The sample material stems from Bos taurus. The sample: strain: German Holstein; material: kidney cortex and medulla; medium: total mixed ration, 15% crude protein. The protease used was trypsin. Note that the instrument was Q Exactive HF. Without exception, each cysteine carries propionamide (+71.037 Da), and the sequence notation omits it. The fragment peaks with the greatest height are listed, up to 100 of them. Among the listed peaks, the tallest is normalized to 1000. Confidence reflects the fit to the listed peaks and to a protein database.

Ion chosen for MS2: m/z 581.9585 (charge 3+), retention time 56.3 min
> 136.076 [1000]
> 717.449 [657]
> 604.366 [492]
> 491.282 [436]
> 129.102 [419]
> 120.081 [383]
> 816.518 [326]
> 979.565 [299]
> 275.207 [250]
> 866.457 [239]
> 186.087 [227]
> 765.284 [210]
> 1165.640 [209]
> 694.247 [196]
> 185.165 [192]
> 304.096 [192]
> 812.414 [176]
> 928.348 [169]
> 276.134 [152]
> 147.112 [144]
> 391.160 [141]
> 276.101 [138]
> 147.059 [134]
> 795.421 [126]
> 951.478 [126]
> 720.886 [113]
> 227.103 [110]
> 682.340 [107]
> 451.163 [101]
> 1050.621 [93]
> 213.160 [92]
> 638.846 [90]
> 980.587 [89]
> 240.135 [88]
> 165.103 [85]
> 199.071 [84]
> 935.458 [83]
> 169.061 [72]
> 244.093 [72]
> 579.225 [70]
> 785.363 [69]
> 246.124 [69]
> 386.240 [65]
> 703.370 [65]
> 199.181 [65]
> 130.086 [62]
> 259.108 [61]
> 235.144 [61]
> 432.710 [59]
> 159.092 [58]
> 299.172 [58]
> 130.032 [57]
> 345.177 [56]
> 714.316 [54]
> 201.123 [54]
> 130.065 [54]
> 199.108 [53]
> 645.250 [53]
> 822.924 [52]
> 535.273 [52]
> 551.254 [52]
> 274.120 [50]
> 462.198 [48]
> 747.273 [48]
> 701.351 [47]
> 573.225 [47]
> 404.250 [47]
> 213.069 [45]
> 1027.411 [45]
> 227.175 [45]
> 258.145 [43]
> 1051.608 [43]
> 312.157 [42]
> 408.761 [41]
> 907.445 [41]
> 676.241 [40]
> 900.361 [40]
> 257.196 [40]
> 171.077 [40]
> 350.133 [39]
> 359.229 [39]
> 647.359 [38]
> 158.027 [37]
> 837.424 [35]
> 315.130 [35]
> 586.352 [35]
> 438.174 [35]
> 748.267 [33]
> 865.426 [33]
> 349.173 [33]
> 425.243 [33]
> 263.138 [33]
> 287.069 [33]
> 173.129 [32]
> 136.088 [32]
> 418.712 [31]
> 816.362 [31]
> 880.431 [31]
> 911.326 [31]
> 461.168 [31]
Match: CEFQDAYVLLSEKK
Confidence: 0.99
Elemental formula: C78H122N18O25S | Calculated monoisotopic mass: 1742.8549 Da | Explained intensity: 69% | Residues the ladder does not order: C1-E2
Ion assignments: 120.081: imm F, 129.102: y1-H2O, 130.086: y1-NH3, 136.076: imm Y, 147.059: a1, 147.112: y1, 173.129: int. LS-CO, 185.165: int. VL-CO, 199.181: int. LL-CO, 201.123: int. LS, 213.160: int. VL, 227.175: int. LL, 235.144: int. YV-CO, 240.135: int. EK-H2O, 244.093: int. QD, 257.196: y2-H2O, 258.145: int. EK, 263.138: int. YV, 275.207: y2, 276.101: a2, 276.134: int. FQ, 304.096: b2, 315.130: int. QDA, 345.177: int. SEK, 350.133: int. DAY, 359.229: y6++, 386.240: y3-H2O, 391.160: int. FQD, 404.250: y3, 408.761: y7++, 451.163: b3, 462.198: int. FQDA, 491.282: y4, 579.225: b4, 586.352: y5-H2O, 604.366: y5, 638.846: y11-NH3++, 647.359: y11++, 676.241: b5-H2O, 694.247: b5, 717.449: y6, 720.886: y12++, 747.273: b6-H2O, 748.267: b6-NH3, 765.284: b6, 816.518: y7, 911.326: b7-NH3, 928.348: b7, 1027.411: b8, 1050.621: y9, 1165.640: y10